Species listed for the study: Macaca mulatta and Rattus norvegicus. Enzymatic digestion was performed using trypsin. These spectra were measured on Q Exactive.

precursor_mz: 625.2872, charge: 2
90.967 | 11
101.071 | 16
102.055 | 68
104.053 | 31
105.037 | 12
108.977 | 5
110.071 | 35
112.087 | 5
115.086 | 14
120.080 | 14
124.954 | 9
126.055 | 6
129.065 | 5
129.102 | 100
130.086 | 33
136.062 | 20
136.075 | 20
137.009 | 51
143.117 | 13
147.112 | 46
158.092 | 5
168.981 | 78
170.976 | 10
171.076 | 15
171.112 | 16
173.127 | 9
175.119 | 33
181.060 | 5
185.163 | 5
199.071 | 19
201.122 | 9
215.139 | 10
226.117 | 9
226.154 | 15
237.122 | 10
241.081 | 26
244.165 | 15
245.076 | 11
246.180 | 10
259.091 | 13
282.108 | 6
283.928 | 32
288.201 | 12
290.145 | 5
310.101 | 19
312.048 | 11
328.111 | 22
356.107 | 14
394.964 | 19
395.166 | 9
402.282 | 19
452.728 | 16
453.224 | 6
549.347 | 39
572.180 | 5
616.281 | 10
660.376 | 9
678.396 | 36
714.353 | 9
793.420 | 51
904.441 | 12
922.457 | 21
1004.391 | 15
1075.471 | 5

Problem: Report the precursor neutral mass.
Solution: The expression (m/z − 1.00728) × 2 evaluates to 1248.560 Da.

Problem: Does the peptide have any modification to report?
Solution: Yes. Reportable: cyclisation to pyroglutamate on the N-terminus.

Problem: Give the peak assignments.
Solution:
- y1 +K, 147.112
- y2 +V, 246.180
- y3 +R, 402.282
- y4 +F, 549.347
- y5 +E, 678.396
- y6 +D, 793.420
- y7 +E, 922.457
- b2 +[Gln->pyro-Glu]-QS, 199.071
- b3 +E, 328.111
- b5 +ED, 572.180
- b8 +EFR, 1004.391
- y1-H2O, 129.102
- y1-NH3, 130.086
- y5-H2O, 660.376
- y7-H2O, 904.441
- y7-H2O^2+, 452.728
- y7-NH3^2+, 453.224
- b2-H2O, 181.060
- b3-H2O, 310.101
- a2, 171.076
- p-H2O^2+, 616.281
- immonium Q, 101.071
- immonium E, 102.055
- immonium R-NH3, 112.087
- immonium F, 120.080

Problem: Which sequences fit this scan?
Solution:
1. [Gln->pyro-Glu]-QSEEDEFRVK [confident]

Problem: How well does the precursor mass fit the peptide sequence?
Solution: The theoretical m/z is 625.2884, which gives an error of -1.9 ppm.

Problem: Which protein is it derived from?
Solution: PALM2 and AKAP2 fusion (PALM2AKAP2, F7C0F7, Macaca mulatta), residues 69 to 78 (other genes whose proteins hold it: 3).